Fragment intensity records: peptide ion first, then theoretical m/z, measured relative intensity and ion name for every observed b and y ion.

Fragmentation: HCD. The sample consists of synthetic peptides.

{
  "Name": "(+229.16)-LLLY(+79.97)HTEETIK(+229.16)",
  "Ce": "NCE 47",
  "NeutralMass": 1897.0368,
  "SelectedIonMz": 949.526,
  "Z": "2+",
  "peak_list": [[343.254, 100, "b1"], [376.276, 33, "y1"], [456.338, 70, "b2"], [489.360, 10, "y2"], [569.422, 36, "b3"], [590.407, 7, "y3"], [719.450, 5, "y4"], [812.452, 10, "b4"], [848.493, 3, "y5"], [949.540, 5, "y6"]]
}

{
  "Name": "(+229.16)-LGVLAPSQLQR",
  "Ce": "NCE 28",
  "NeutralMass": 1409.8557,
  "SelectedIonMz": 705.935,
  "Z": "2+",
  "peak_list": [[175.119, 29, "y1"], [343.254, 56, "b1"], [400.276, 24, "b2"], [499.344, 57, "b3"], [612.428, 44, "b4"], [683.465, 100, "b5"], [728.405, 60, "y6"], [799.442, 45, "y7"], [912.526, 56, "y8"], [995.609, 18, "b8"], [1011.595, 12, "y9"], [1068.616, 69, "y10"], [1108.693, 9, "b9"], [1236.751, 13, "b10"]]
}

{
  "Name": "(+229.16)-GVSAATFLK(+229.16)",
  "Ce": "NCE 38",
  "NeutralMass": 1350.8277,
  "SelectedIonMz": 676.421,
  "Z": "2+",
  "peak_list": [[287.192, 48, "b1"], [376.276, 100, "y1"], [386.260, 52, "b2"], [473.292, 38, "b3"], [489.360, 45, "y2"], [544.329, 50, "b4"], [615.366, 52, "b5"], [636.428, 36, "y3"], [716.414, 45, "b6"], [737.476, 36, "y4"], [808.513, 24, "y5"], [863.482, 36, "b7"], [879.550, 17, "y6"], [966.582, 31, "y7"], [976.567, 29, "b8"], [1065.651, 7, "y8"]]
}

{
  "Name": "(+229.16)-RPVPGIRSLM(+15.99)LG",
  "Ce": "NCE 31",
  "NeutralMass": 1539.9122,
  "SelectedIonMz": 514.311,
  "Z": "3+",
  "peak_list": [[189.123, 100, "y2"], [193.639, 43, "b1++"], [291.700, 74, "b3++"], [336.159, 9, "y3"], [340.226, 20, "b4++"], [368.737, 7, "b5++"], [386.271, 30, "b1"], [425.279, 13, "b6++"], [503.330, 15, "b7++"], [546.846, 13, "b8++"], [582.393, 13, "b3"], [603.388, 26, "b9++"], [676.905, 98, "b10++"], [862.482, 9, "y8"], [959.534, 41, "y9"]]
}

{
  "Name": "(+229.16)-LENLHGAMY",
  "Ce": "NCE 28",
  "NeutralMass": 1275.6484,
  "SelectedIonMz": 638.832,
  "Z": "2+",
  "peak_list": [[313.122, 5, "y2"], [418.745, 22, "b5++"], [441.180, 1, "y4"], [447.256, 58, "b6++"], [472.297, 1, "b2"], [482.774, 100, "b7++"], [548.295, 32, "b8++"], [578.239, 4, "y5"], [586.340, 5, "b3"], [699.424, 21, "b4"], [836.483, 7, "b5"], [893.504, 1, "b6"], [964.541, 1, "b7"]]
}

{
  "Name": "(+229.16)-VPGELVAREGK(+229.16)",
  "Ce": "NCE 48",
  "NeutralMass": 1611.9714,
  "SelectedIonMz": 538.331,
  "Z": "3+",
  "peak_list": [[329.239, 100, "b1"], [359.724, 2, "y4++"], [376.276, 14, "y1"], [395.243, 2, "y5++"], [426.291, 3, "b2"], [433.297, 36, "y2"], [444.777, 1, "y6++"], [483.313, 24, "b3"], [501.319, 4, "y7++"], [562.340, 25, "y3"], [594.351, 2, "y9++"], [612.355, 65, "b4"], [642.877, 11, "y10++"], [725.440, 15, "b5"], [789.478, 2, "y5"], [888.546, 2, "y6"], [1001.630, 2, "y7"], [1187.695, 2, "y9"], [1284.747, 4, "y10"]]
}

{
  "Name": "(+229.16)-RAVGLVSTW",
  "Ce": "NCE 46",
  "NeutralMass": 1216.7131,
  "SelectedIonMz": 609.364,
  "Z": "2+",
  "peak_list": [[205.097, 100, "y1"], [306.145, 30, "y2"], [307.203, 87, "b4++"], [363.745, 61, "b5++"], [386.271, 38, "b1"], [413.279, 24, "b6++"], [456.795, 7, "b7++"], [457.308, 14, "b2"], [556.377, 10, "b3"], [613.398, 74, "b4"], [726.482, 56, "b5"], [825.551, 8, "b6"], [912.583, 3, "b7"]]
}

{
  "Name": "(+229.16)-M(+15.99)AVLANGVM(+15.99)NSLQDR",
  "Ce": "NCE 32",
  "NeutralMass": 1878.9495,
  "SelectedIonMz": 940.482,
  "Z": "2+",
  "peak_list": [[175.119, 100, "y1"], [290.146, 9, "y2"], [377.206, 36, "b1"], [418.204, 9, "y3"], [440.203, 6, "y7++"], [448.243, 26, "b2"], [531.289, 7, "y4"], [547.311, 43, "b3"], [618.321, 15, "y5"], [660.395, 30, "b4"], [731.432, 17, "b5"], [732.363, 8, "y6"], [845.475, 14, "b6"], [879.399, 5, "y7"], [902.497, 14, "b7"], [1001.565, 15, "b8"], [1035.489, 10, "y9"], [1149.532, 15, "y10"], [1220.569, 24, "y11"], [1333.653, 22, "y12"], [1432.721, 8, "y13"], [1503.758, 13, "y14"], [1705.845, 7, "b14"]]
}

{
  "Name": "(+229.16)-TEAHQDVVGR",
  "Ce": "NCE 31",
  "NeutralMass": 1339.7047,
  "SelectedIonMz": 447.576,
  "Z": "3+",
  "peak_list": [[175.119, 17, "y1"], [232.140, 16, "y2"], [331.209, 20, "y3"], [334.682, 28, "b4++"], [398.711, 28, "b5++"], [405.714, 14, "y7++"], [430.277, 35, "y4"], [441.233, 11, "y8++"], [456.225, 56, "b6++"], [460.260, 49, "b2"], [505.754, 16, "y9++"], [531.298, 100, "b3"], [545.304, 66, "y5"], [668.357, 33, "b4"], [673.363, 63, "y6"], [810.422, 2, "y7"]]
}

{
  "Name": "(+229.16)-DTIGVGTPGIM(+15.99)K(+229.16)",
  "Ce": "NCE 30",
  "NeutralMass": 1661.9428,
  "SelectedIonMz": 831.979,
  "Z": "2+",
  "peak_list": [[345.197, 100, "b1"], [376.276, 62, "y1"], [446.245, 84, "b2"], [523.311, 24, "y2"], [524.307, 4, "y8++"], [559.329, 80, "b3"], [616.350, 83, "b4"], [636.395, 4, "y3"], [693.417, 4, "y4"], [715.419, 92, "b5"], [772.440, 54, "b6"], [790.469, 87, "y5"], [873.488, 96, "b7"], [891.517, 8, "y6"], [948.539, 30, "y7"], [1027.562, 8, "b9"], [1047.607, 5, "y8"], [1104.628, 21, "y9"], [1140.646, 16, "b10"], [1217.713, 4, "y10"], [1287.682, 4, "b11"], [1318.760, 8, "y11"]]
}

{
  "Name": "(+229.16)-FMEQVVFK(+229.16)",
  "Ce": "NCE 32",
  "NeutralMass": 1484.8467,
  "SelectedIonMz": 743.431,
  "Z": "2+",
  "peak_list": [[376.276, 73, "y1"], [377.239, 73, "b1"], [508.279, 47, "b2"], [523.344, 100, "y2"], [622.413, 87, "y3"], [637.322, 67, "b3"], [721.481, 47, "y4"], [765.380, 73, "b4"], [849.540, 47, "y5"], [864.449, 80, "b5"], [963.517, 73, "b6"], [978.582, 40, "y6"], [1109.623, 47, "y7"], [1110.586, 53, "b7"]]
}